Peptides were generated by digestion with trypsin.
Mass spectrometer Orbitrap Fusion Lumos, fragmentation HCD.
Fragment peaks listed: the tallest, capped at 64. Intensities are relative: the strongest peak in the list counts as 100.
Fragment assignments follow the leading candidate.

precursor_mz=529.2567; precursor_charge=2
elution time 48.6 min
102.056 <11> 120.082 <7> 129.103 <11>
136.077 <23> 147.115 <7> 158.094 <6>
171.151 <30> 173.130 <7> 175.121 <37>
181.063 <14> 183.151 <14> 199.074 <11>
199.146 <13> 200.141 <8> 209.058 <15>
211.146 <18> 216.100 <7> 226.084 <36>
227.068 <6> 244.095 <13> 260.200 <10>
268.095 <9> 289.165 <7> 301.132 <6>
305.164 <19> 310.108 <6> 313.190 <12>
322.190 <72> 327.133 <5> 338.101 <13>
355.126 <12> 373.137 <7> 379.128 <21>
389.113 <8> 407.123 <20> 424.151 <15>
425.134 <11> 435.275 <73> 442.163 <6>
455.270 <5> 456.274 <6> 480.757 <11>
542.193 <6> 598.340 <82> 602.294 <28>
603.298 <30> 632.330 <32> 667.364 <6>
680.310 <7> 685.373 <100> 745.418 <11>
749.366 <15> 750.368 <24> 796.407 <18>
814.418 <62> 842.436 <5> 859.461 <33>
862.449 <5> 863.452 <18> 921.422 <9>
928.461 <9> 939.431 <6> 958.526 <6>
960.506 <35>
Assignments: 175.121 [y1]; 322.190 [y2]; 435.275 [y3]; 598.340 [y4]; 685.373 [y5]; 814.418 [y6]; 928.461 [y7]; 244.095 [b2]; 373.137 [b3]; 158.094 [y1-NH3]; 305.164 [y2-NH3]; 667.364 [y5-H2O]; 796.407 [y6-H2O]; 226.084 [b2-H2O]; 227.068 [b2-NH3]; 355.126 [b3-H2O]; 442.163 [b4-H2O]; 102.056 [a1]; 216.100 [a2]; 120.082 [imm(F)]; 136.077 [imm(Y)]
Sequences that fit:
1) ENESYIFR - 0.99
Modifications: none
Formula: C47H68N12O16
Intensity explained: 51%
Measured neutral mass: 1056.499 Da
Residues whose order the peaks leave open: none